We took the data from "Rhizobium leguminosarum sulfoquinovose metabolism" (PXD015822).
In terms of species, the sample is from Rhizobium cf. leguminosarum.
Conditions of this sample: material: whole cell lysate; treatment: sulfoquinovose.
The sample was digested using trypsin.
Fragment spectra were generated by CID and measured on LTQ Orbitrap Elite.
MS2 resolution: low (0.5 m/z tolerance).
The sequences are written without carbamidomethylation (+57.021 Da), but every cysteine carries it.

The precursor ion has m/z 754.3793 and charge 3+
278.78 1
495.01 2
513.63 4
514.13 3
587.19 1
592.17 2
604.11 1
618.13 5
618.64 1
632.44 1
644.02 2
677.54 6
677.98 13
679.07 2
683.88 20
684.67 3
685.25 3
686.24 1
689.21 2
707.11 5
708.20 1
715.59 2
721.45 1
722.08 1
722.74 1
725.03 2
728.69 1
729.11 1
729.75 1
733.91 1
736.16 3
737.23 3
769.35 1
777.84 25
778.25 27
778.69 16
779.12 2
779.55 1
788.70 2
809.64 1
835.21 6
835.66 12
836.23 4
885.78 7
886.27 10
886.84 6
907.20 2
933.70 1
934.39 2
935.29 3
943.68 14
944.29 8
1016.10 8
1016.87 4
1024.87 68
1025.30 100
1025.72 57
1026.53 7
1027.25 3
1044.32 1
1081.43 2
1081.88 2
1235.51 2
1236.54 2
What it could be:
1. VIYDTDPGVDDAMALLFLHR - 0.90
Formula: C102H157N25O31S; Calculated mass: 2260.1198 Da; Error: -1.6 ppm; Bond coverage: 6 of 19; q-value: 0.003; Precursor neutral mass: 2260.116 Da
Interpreted peaks: 1025.30 = y18^2; 778.25 = y14^2; 683.88 = y18^3; 943.68 = y17^2; 835.66 = y15^2; 886.27 = y16^2; 1016.10 = y18-H2O^2; 685.25 = y5; 686.24 = y5 M+1